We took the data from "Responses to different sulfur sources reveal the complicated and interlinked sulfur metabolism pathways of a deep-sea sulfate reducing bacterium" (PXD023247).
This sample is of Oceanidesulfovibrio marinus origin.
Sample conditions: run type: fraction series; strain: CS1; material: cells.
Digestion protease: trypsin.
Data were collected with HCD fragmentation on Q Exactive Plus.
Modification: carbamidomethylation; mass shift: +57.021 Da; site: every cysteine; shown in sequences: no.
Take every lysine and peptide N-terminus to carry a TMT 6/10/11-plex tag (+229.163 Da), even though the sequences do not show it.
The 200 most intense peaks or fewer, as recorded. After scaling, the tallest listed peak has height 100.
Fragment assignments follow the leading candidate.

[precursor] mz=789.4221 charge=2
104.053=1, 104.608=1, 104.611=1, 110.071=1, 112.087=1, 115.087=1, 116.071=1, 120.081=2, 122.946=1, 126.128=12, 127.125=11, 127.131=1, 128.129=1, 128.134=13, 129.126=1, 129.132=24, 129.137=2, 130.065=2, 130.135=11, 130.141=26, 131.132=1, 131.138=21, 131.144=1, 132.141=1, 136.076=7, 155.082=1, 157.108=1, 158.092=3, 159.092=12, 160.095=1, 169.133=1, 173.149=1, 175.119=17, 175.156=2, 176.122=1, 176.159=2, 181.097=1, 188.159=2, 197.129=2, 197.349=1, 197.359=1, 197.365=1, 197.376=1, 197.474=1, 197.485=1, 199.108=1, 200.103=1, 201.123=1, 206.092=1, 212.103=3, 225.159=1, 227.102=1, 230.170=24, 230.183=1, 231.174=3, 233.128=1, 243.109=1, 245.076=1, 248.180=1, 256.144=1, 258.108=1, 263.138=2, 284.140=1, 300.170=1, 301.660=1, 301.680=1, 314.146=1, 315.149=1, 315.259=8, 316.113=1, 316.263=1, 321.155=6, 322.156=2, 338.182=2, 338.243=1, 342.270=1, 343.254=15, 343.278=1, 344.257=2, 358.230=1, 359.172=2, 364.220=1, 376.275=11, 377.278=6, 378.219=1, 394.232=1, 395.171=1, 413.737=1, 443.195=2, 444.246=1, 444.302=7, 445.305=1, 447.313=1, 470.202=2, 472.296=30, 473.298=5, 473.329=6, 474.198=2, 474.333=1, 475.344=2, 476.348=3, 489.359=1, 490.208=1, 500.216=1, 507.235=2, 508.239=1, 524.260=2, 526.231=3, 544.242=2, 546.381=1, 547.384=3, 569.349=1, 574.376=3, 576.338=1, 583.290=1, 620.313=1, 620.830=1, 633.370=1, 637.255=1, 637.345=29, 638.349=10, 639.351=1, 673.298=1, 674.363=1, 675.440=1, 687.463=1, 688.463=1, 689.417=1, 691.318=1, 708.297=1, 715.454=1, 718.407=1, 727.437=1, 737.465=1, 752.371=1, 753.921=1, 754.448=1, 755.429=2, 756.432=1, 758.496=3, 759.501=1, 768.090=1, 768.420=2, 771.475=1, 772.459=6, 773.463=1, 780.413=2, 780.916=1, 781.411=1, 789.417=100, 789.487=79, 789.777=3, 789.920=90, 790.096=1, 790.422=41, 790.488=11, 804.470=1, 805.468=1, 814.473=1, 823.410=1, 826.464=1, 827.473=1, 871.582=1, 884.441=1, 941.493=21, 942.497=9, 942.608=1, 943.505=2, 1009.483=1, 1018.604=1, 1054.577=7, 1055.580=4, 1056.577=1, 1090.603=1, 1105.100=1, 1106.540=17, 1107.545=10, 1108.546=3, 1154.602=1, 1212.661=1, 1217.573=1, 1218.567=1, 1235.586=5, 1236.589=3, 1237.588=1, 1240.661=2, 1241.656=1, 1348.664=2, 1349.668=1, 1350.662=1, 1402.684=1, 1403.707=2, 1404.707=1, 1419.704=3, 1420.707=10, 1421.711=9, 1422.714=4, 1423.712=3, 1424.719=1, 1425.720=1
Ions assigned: {"175.119": "y1 +R", "338.182": "y2 +Y", "524.260": "y3 +W", "637.345": "y4 +L", "752.371": "y5 +D", "823.410": "y6 +A", "1009.483": "y7 +W", "1106.540": "y8 +P", "1235.586": "y9 +E", "343.254": "b1 +L", "472.296": "b2 +E", "569.349": "b3 +P", "755.429": "b4 +W", "826.464": "b5 +A", "941.493": "b6 +D", "1054.577": "b7 +L", "1240.661": "b8 +W", "1403.707": "b9 +Y", "157.108": "y1-H2O", "158.092": "y1-NH3", "321.155": "y2-NH3", "507.235": "y3-NH3", "620.313": "y4-NH3", "1217.573": "y9-H2O", "315.259": "a1", "444.302": "a2", "727.437": "a4", "1212.661": "a8", "780.413": "parent-H2O²⁺", "789.417": "parent²⁺", "199.108": "int(EP-CO)", "227.102": "int(EP)", "256.144": "int(PW-CO)", "284.140": "int(PW)", "300.170": "int(LW)", "470.202": "int(PWAD)", "583.290": "int(PWADL)", "112.087": "imm R-NH3", "136.076": "imm Y", "159.092": "imm W", "230.170": "cleaved tag", "126.128": "tag reporter", "127.125": "tag reporter", "127.131": "tag reporter", "128.129": "tag reporter", "128.134": "tag reporter", "129.126": "tag reporter", "129.132": "tag reporter", "129.137": "tag reporter", "130.135": "tag reporter", "130.141": "tag reporter", "131.132": "tag reporter", "131.138": "tag reporter", "131.144": "tag reporter", "132.141": "tag reporter 13C", "160.095": "imm W 13C", "176.122": "y1 13C", "231.174": "cleaved tag 13C", "316.263": "a1 13C", "322.156": "y2-NH3 13C", "344.257": "b1 13C", "445.305": "a2 13C", "473.298": "b2 13C", "508.239": "y3-NH3 13C", "638.349": "y4 13C", "639.351": "y4 13C2", "756.432": "b4 13C", "780.916": "parent-H2O²⁺ 13C", "781.411": "parent-H2O²⁺ 13C2", "789.920": "parent²⁺ 13C", "790.422": "parent²⁺ 13C2", "827.473": "b5 13C", "942.497": "b6 13C", "943.505": "b6 13C2", "1055.580": "b7 13C", "1056.577": "b7 13C2", "1107.545": "y8 13C", "1108.546": "y8 13C2", "1218.567": "y9-H2O 13C", "1236.589": "y9 13C", "1237.588": "y9 13C2", "1241.656": "b8 13C", "1404.707": "b9 13C"}
Top candidate: LEPWADLWYR
Est. probability: 99%
Alternative assignments: -
Modified residues: only the fixed ones
Elemental formula: C74[13C]4H109N16[15N]O18
Monoisotopic mass: 1576.8241 Da
Bonds covered: 9 of 9
From protein: Maltokinase (treS, A0A6P1ZFK0)
Order not shown by the fragments: none